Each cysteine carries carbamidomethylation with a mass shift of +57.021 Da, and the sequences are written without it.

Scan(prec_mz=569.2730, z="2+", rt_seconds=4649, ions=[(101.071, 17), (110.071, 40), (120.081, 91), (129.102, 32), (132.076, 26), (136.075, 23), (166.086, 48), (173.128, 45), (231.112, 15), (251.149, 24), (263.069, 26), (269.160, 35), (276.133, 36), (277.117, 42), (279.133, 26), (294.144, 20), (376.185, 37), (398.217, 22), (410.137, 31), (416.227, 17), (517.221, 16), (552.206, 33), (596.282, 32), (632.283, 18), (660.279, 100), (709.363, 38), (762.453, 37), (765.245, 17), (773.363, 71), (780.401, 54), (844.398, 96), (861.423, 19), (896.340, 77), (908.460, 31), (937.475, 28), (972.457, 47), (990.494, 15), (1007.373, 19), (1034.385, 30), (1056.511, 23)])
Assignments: {"101.071": "Imm-Q", "110.071": "Imm-H", "120.081": "Imm-F", "166.086": "y1", "251.149": "internal-IH", "263.069": "b2", "276.133": "y2-H2O", "277.117": "y2-NH3", "294.144": "y2", "376.185": "internal-DFI", "398.217": "internal-FIH", "410.137": "b3", "596.282": "b5-CH4SO", "632.283": "a5", "660.279": "b5", "709.363": "b6-CH4SO", "773.363": "b6", "780.401": "b7-CH4SO", "844.398": "b7", "908.460": "b8-CH4SO", "972.457": "b8", "990.494": "y8"}
Interpretation: M[+15.9949]DFIHIAQF
P(correct): 99%
Molecular formula: C53H76N12O14S; Theoretical neutral mass: 1136.5325 Da; Precursor error: -0.9 ppm; Share of listed intensity explained: 64%; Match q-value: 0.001; From protein: TBC1 domain family member 12 (TBC1D12, O60347); Protein positions: 714-722; Stretches of unproven order: I4-H5

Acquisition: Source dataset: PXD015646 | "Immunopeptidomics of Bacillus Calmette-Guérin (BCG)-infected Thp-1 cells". Conditions of this sample: organism: Homo sapiens infected with Mycobacterium bovis BCG; strain: THP-1; material: macrophage-like cells (PMA-differentiated); treatment: infection with BCG-GFP; extract: HLA class I-bound peptides (W6/32 immunoprecipitation); fraction: pooled even HPLC fractions. The peptides were measured without protease digestion. Instrument of acquisition: Orbitrap Fusion Lumos.